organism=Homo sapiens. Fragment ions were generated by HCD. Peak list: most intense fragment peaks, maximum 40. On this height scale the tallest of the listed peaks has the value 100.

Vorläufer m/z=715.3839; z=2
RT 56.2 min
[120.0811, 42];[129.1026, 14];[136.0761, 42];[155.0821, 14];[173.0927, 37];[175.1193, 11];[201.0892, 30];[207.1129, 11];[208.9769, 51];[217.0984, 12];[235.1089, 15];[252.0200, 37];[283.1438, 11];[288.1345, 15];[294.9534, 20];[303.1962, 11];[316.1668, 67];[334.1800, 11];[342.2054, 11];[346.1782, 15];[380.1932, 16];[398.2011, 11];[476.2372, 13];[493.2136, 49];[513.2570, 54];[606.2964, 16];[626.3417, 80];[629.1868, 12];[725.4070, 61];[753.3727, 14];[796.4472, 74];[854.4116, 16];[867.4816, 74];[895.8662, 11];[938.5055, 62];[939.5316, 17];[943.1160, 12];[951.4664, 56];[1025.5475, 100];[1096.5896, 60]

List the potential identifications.
FSVASAAAVLSHNR (99%)

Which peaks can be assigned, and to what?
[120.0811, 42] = Imm-F;[129.1026, 14] = n/a;[136.0761, 42] = n/a;[155.0821, 14] = n/a;[173.0927, 37] = n/a;[175.1193, 11] = y1;[201.0892, 30] = n/a;[207.1129, 11] = a2;[208.9769, 51] = n/a;[217.0984, 12] = b2-H2O;[235.1089, 15] = b2;[252.0200, 37] = n/a;[283.1438, 11] = n/a;[288.1345, 15] = n/a;[294.9534, 20] = n/a;[303.1962, 11] = n/a;[316.1668, 67] = b3-H2O;[334.1800, 11] = b3;[342.2054, 11] = n/a;[346.1782, 15] = n/a;[380.1932, 16] = n/a;[398.2011, 11] = n/a;[476.2372, 13] = n/a;[493.2136, 49] = n/a;[513.2570, 54] = y4;[606.2964, 16] = n/a;[626.3417, 80] = y5;[629.1868, 12] = n/a;[725.4070, 61] = y6;[753.3727, 14] = n/a;[796.4472, 74] = y7;[854.4116, 16] = n/a;[867.4816, 74] = y8;[895.8662, 11] = n/a;[938.5055, 62] = y9;[939.5316, 17] = n/a;[943.1160, 12] = n/a;[951.4664, 56] = n/a;[1025.5475, 100] = y10;[1096.5896, 60] = y11

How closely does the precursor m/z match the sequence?
We calculate m/z 715.3810, so the error is +4.1 ppm.

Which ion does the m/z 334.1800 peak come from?
m/z 334.1800: b3, the first 3 residues (FSV), charge 1+.